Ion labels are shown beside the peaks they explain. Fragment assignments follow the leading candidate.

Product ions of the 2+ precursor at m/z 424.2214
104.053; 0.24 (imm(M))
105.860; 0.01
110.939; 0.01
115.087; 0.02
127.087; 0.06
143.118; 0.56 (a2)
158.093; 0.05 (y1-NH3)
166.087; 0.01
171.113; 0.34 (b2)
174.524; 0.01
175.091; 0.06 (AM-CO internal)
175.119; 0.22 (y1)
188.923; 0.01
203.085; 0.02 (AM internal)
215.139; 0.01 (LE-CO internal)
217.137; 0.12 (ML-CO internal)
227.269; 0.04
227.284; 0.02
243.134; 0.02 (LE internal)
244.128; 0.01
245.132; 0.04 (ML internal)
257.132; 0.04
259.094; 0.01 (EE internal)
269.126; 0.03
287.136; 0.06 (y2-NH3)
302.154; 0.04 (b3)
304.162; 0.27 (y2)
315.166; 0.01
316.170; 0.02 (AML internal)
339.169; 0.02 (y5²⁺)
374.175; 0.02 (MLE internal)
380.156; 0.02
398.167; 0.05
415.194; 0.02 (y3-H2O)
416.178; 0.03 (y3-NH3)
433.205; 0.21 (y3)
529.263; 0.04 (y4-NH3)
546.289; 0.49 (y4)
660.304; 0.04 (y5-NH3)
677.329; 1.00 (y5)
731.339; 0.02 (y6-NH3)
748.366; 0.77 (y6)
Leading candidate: VAMLEER [99%]
Molecular formula: C35H62N10O12S
Calculated mass: 846.4269 Da
Precursor mass error: +1.5 ppm
Share of listed intensity explained: 93%
Cleavages seen: 6 of 6
Order not shown by the fragments: none

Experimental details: Proteins were subjected to digestion with trypsin. Precursor fragmentation: HCD.